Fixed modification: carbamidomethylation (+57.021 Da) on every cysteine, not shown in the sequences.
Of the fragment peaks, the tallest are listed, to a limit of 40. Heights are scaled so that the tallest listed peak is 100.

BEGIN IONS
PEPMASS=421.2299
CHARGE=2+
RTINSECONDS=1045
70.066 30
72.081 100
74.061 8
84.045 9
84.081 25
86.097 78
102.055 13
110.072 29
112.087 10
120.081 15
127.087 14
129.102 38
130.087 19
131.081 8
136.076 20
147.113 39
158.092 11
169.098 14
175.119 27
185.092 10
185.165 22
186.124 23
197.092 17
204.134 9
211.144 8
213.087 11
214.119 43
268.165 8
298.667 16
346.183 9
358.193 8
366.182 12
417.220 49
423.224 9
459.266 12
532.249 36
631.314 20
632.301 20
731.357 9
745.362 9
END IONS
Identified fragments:
175.119 y1 +R
459.266 y4 +NIG
631.314 y6 +GD
211.144 b2 +LP
268.165 b3 +G
158.092 y1-NH3
70.066 Imm-P
86.097 Imm-L/I
112.087 Imm-R-NH3
Hits:
* LPGDNIGR (fairly high, 95%)
Chemical formula: C35H60N12O12; Calculated mass: 840.4454 Da; Intensity explained: 23%; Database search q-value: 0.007; From protein: rRNA biogenesis protein RRP5 (let-716, Q18038); Protein positions: 1027-1034; Measured neutral mass: 840.445 Da; Stretches of unproven order: L1-P2, N5-G7

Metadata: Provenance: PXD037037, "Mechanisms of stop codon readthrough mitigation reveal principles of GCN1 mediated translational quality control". The study's record names Caenorhabditis elegans and Homo sapiens. The digestion used trypsin. Instrument: Q Exactive HF (fragmentation by HCD).